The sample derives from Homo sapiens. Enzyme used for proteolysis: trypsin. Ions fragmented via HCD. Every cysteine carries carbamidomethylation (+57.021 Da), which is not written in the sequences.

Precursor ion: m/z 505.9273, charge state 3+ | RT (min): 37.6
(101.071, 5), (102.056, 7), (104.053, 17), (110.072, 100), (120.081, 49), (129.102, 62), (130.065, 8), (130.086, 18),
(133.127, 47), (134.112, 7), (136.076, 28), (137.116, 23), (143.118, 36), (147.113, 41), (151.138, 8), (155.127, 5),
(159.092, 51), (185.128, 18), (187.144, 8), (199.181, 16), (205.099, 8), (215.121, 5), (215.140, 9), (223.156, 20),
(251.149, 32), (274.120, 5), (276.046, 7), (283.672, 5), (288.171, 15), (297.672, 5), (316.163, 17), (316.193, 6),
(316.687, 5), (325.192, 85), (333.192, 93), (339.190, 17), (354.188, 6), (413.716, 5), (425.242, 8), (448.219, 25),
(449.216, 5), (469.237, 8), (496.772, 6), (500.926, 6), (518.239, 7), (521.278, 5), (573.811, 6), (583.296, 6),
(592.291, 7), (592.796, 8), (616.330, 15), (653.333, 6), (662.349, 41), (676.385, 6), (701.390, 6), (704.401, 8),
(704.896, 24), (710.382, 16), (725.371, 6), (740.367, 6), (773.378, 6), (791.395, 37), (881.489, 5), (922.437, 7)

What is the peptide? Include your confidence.
HLKNTMETIDWK (99%)

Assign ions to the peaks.
y1	147.113
y2	333.192
y3	448.219
y5	662.349
y6	791.395
y7	922.437
b2	251.149
b5++	297.672
b6	725.371
b10++	592.291
y1-H2O	129.102
y1-NH3	130.086
y2-NH3	316.163
y6-H2O	773.378
b6-H2O++	354.188
b8-H2O++	469.237
b10-H2O++	583.296
a2	223.156
internal TI-CO	187.144
internal TI	215.140
immonium E	102.056
immonium M	104.053
immonium H	110.072
immonium W	159.092
b10++ 13C	592.796

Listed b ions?
b2, b5, b6 and b10.

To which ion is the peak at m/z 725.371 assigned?
The ion b6 accounts for m/z 725.371: the first 6 residues (HLKNTM), charge 1+.